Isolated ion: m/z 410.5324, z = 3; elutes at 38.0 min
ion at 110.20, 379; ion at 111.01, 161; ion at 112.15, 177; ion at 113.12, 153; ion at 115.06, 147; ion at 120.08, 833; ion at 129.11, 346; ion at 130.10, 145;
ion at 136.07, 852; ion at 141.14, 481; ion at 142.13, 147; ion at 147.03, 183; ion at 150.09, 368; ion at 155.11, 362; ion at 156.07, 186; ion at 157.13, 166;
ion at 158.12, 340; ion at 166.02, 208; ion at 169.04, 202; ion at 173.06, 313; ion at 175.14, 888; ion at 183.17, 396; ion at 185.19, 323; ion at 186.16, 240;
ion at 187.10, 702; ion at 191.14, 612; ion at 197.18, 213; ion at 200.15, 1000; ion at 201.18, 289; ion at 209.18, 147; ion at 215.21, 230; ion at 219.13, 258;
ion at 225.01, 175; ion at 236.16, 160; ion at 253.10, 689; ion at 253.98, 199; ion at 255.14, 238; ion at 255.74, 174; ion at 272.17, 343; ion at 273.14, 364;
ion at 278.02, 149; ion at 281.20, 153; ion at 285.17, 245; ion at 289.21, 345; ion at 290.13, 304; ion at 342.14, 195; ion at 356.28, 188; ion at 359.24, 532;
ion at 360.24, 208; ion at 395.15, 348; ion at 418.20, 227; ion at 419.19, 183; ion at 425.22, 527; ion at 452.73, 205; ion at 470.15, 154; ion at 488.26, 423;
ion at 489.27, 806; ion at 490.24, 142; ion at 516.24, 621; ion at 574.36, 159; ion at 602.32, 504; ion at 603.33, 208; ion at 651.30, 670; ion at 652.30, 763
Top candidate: NIVDHYESPR
Confidence: 99%
Monoisotopic mass: 1228.5836 Da | Error: -6.7 ppm | Cleavages seen: 6 of 9 | Protein: Iron-sulfur cluster assembly protein (AB1Y20_004087, A0AB34J8W4) | Protein positions: 27-36 | Organism: Prymnesium parvum | Precursor neutral mass: 1228.575 Da
Annotated peaks: {"immonium H": 110.20, "immonium Y": 136.07, "y1+": 175.14, "a2+": 200.15, "y2-NH3+": 255.14, "y2+": 272.17, "b5-H2O++": 281.20, "y3+": 359.24, "y6++": 395.15, "y4+": 488.26, "y5+": 651.30}

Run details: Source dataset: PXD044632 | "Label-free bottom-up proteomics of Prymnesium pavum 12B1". Material from Prymnesium parvum was analysed. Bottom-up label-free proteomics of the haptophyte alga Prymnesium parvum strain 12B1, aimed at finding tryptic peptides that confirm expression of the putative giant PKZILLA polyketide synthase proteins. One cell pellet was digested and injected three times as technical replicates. Sample details: strain: 12B1; material: lyophilized cell pellet; extract: tryptic peptides (urea/SDS lysate). Proteins were proteolysed with trypsin. Instrument: Orbitrap Fusion (fragmentation by HCD). The fragment scans are low resolution (about ±0.5 m/z).